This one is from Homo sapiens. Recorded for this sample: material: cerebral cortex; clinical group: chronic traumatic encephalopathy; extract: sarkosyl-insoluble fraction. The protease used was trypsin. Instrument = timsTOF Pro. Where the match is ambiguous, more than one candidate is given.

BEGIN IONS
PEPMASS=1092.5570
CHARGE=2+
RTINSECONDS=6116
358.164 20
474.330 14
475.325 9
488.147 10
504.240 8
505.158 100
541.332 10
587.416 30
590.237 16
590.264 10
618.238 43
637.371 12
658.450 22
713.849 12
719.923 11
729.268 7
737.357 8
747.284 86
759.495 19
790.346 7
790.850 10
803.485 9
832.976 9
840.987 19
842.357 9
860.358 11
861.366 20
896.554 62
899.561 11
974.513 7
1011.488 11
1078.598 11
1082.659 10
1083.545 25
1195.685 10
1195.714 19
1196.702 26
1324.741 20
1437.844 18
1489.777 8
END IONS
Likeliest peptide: YN[Ammonia-loss]EDLELEDAIHTAILTLK (70%)
Interpreted peaks:
358.164: int. EDL
474.330: y4
505.158: b4
587.416: y5
618.238: b5
658.450: y6
729.268: b6-H2O
747.284: b6
759.495: y7
790.346: b14-H2O^2
790.850: b14-NH3^2
842.357: b7-H2O
860.358: b7
896.554: y8
1083.545: prec-H2O^2
1195.714: y11
1324.741: y12
1437.844: y13